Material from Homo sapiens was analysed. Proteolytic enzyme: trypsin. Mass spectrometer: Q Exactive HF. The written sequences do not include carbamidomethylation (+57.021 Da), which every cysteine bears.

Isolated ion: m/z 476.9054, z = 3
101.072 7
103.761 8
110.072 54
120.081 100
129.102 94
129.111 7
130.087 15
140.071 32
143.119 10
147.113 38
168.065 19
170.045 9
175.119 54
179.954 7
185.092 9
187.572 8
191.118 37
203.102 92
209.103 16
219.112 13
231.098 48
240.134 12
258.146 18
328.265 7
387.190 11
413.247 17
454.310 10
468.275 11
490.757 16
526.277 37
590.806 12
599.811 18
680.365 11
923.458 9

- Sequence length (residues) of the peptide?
  Residues: 12.

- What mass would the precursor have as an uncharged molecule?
  With 1.00728 as the proton mass, (m/z − 1.00728) × 3 = 1427.694 Da.

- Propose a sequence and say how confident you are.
  1) TEFAGDKFKEEK - 0.99

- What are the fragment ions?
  [(120.08, "F immonium"), (129.10, "y1-H2O"), (130.09, "y1-NH3"), (147.11, "y1"), (191.12, "FA-CO internal"), (203.10, "y3 2+"), (219.11, "FA internal"), (231.10, "b2"), (258.15, "y2-H2O"), (387.19, "y3-H2O"), (490.76, "y8 2+"), (526.28, "y9 2+"), (590.81, "y10-H2O 2+"), (599.81, "y10 2+"), (680.37, "y5")]